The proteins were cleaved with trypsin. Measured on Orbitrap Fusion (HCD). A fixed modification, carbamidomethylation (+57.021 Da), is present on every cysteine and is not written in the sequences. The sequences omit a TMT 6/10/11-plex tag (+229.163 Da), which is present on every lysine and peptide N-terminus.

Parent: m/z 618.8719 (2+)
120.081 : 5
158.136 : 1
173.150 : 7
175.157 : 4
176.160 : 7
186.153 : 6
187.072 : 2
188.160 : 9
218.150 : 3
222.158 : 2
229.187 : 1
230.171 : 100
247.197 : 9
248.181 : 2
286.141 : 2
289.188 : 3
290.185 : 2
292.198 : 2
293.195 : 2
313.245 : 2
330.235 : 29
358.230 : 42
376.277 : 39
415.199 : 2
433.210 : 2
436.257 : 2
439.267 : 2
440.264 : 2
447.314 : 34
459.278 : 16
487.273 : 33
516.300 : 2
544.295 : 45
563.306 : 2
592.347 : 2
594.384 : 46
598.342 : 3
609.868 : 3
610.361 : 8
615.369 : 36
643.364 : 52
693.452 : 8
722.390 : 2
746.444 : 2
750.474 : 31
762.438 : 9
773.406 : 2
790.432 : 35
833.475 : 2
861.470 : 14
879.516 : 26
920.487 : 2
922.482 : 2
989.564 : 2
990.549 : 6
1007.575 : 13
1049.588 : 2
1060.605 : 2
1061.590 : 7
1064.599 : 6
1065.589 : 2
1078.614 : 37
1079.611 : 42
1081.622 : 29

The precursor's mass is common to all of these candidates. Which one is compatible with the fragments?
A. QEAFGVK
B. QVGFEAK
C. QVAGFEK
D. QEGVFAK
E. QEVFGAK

D: QEGVFAK. How many b and y ions does each candidate match? 7 for A, 7 for B, 5 for C, 13 for D and 9 for E.

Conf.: almost certain, 99%
Identified fragments: y1 (376.28) | y2 (447.31) | y3 (594.38) | y4 (693.45) | y5 (750.47) | y6 (879.52) | y6^2 (440.26) | b1 (358.23) | b2 (487.27) | b3 (544.30) | b4 (643.36) | b5 (790.43) | b6 (861.47) | b5-NH3 (773.41) | a1 (330.24) | a2 (459.28) | a3 (516.30) | a4 (615.37) | a5 (762.44) | a6 (833.48) | parent-H2O^2 (609.87) | parent-NH3^2 (610.36) | EG internal (187.07) | EGV internal (286.14) | EGVF internal (433.21) | imm F (120.08) | tag ion (230.17)